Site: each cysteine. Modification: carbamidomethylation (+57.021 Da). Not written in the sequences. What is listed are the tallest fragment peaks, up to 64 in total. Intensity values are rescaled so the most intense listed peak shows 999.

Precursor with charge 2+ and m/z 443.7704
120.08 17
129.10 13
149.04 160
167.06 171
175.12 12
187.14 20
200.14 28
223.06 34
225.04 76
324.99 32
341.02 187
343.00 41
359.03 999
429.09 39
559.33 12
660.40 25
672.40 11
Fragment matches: 175.12 = y1 +R | 559.33 = y5 | 672.40 = y6 +L | 187.14 = a2
Candidate peptides:
#1 LTLLAEAR	90%
Theoretical neutral mass: 885.5284 Da; Mass error: -2.4 ppm; Share of listed intensity explained: 3%; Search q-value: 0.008; Observed mass: 885.526 Da; Order not shown by the fragments: L1-T2, L4-A7

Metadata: The digest was prepared with trypsin. Instrument of acquisition: Orbitrap Fusion. Multiply charged fragments may be listed at their singly charged m/z, since the data were charge-deconvoluted.